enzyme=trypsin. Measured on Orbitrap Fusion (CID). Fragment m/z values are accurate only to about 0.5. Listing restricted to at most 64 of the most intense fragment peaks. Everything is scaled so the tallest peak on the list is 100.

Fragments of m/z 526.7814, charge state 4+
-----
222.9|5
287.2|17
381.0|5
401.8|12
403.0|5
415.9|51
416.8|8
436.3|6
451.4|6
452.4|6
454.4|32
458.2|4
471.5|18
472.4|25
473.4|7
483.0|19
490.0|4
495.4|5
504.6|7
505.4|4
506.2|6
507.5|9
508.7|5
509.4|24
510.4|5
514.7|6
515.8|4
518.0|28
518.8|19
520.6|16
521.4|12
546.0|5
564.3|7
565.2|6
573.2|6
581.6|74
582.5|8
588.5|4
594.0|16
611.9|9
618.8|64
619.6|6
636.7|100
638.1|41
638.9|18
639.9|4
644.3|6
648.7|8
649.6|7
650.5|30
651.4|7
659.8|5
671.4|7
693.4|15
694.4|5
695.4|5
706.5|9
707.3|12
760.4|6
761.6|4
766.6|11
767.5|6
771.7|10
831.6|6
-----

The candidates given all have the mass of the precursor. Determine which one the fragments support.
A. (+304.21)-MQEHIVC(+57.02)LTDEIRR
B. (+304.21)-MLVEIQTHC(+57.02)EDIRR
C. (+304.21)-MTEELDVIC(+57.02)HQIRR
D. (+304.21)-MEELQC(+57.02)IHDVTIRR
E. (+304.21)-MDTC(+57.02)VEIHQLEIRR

Answer: A, (+304.21)-MQEHIVC(+57.02)LTDEIRR.

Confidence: very high, 99%
Fragment annotation: [(287.2, "y4²⁺"), (581.6, "y9²⁺"), (638.1, "y10²⁺"), (706.5, "y11²⁺"), (471.5, "y11³⁺"), (436.3, "b1"), (564.3, "b2"), (693.4, "b3"), (415.9, "b4²⁺"), (472.4, "b5²⁺"), (766.6, "b10²⁺"), (694.4, "b3 13C")]